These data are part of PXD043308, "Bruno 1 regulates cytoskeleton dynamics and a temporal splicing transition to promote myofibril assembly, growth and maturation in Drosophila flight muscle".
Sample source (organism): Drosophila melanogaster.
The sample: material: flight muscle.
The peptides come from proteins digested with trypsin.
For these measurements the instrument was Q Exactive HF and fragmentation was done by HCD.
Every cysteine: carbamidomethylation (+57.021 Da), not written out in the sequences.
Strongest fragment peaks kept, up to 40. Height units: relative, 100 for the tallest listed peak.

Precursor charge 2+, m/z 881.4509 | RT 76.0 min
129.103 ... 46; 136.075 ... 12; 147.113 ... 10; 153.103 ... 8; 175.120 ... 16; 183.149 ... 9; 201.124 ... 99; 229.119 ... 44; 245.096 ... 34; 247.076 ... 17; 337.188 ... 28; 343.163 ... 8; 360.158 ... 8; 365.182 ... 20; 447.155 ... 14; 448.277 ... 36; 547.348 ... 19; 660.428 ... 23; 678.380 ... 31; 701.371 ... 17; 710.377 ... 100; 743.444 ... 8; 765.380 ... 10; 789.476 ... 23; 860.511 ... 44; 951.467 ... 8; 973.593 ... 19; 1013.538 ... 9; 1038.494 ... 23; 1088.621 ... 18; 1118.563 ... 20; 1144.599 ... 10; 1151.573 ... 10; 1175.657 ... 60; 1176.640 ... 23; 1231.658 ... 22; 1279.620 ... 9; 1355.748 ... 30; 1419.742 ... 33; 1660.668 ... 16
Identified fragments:
  147.113 y1+
  448.277 y4+
  547.348 y5+
  660.428 y6+
  789.476 y7+
  860.511 y8+
  973.593 y9+
  1088.621 y10+
  1175.657 y11+
  1419.742 y13+
  710.377 y13++
  229.119 b2+
  343.163 b3+
  129.103 y1-H2O+
  1355.748 y13-CH4SO+
  678.380 y13-CH4SO++
  701.371 y13-H2O++
  201.124 a2+
  245.096 int(PM(+15.99))
  447.155 int(PM(+15.99)SD)
Best hit: DINPM(+15.99)SDLAEIVSTIK, high
Molecular formula: C75H128N18O28S
Calculated mass: 1760.8866 Da
Error: +0.4 ppm
Bonds covered: 11 of 15
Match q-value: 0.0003
Protein match: Malic enzyme (Men-b, E1JIZ4)
Residues: 397-412
Taxon: Drosophila melanogaster